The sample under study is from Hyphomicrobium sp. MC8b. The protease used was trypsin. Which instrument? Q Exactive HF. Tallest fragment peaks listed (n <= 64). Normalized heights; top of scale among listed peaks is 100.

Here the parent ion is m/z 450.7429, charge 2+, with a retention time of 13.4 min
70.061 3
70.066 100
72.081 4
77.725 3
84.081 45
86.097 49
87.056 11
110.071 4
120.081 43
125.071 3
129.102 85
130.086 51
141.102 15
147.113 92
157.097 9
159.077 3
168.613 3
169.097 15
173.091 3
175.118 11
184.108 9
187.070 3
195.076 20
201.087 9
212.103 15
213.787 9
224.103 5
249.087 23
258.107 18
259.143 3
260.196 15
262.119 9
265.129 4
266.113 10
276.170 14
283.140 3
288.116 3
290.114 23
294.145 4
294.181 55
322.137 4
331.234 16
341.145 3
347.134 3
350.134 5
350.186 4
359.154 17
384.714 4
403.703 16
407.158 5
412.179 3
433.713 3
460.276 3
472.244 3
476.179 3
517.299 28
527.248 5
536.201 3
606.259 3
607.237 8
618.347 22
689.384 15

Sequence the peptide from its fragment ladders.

Converting the precursor at m/z 450.7429 (2+) to neutral mass gives 899.471 Da.

Reading the y ions from the C-terminus, with water plus a proton (19.018) as the start:
y1 147.113: +128.095 = K
y2 260.196: +113.083 = L/I
y3 331.234: +71.038 = A
y4 460.276: +129.042 = E
y5 517.299: +57.023 = G
y6 618.347: +101.048 = T
y7 689.384: +71.037 = A
How far from the last y ion to MH+? 211.09 = possibly N + P

b series (read from the N-terminus; start 1.007, a proton):
b2 212.103: +211.096 = possibly N + P
b3 283.140: +71.037 = A

Putting the steps together: <gap 211.096>ATGEALK. This is not a full sequence. Each L may be isoleucine.

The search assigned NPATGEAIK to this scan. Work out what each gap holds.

211.096 = NP (calculated 211.096)
Peptide mass: 899.471 Da (calculated).

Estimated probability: 99%
What each peak is: 70.07 [Imm-P]; 84.08 [Imm-K-17]; 86.10 [Imm-L/I]; 87.06 [a1]; 129.10 [y1-18]; 130.09 [y1-17]; 141.10 [int PA-28]; 147.11 [y1]; 159.08 [int TG]; 169.10 [int PA]; 173.09 [int AT]; 184.11 [a2]; 187.07 [int GE]; 195.08 [b2-17]; 201.09 [int EA]; 212.10 [b2]; 258.11 [int GEA]; 260.20 [y2]; 265.13 [b3-18]; 266.11 [b3-17]; 283.14 [b3]; 288.12 [int TGE]; 331.23 [y3]; 359.15 [int ATGE]; 384.71 [y8-18^2]; 460.28 [y4]; 517.30 [y5]; 527.25 [int PATGEA]; 618.35 [y6]; 689.38 [y7]